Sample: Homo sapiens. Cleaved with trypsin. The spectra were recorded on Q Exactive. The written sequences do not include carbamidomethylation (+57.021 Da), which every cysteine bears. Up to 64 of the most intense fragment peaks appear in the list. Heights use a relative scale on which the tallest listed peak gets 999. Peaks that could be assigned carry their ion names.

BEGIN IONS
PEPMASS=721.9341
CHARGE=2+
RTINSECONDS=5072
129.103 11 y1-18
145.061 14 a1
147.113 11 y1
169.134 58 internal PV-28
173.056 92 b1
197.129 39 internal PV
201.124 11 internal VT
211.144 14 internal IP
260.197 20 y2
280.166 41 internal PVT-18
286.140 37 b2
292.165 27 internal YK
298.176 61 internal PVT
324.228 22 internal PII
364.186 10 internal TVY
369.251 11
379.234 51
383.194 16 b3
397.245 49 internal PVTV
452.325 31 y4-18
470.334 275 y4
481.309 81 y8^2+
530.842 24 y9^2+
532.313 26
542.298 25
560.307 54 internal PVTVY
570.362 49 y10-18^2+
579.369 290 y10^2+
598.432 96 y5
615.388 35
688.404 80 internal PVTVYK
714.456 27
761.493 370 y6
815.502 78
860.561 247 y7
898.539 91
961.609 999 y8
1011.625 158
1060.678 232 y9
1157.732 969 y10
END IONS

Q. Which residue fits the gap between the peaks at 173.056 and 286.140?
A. Taking the difference yields 113.084, in agreement with leucine or isoleucine (L/I), residue mass 113.084.

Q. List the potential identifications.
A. (+43.01)-EIPVTVYKPIIK (0.90)

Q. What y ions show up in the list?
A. y1, y2, y4, y5, y6, y7, y8, y9 and y10.

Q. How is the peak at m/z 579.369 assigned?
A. m/z 579.369 is identified as y10^2+, representing the last 10 residues (PVTVYKPIIK), charge 2+.

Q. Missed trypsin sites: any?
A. No site was missed.

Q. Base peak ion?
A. The peak at m/z 961.609 comes from y8, that is, the last 8 residues (TVYKPIIK), charge 1+.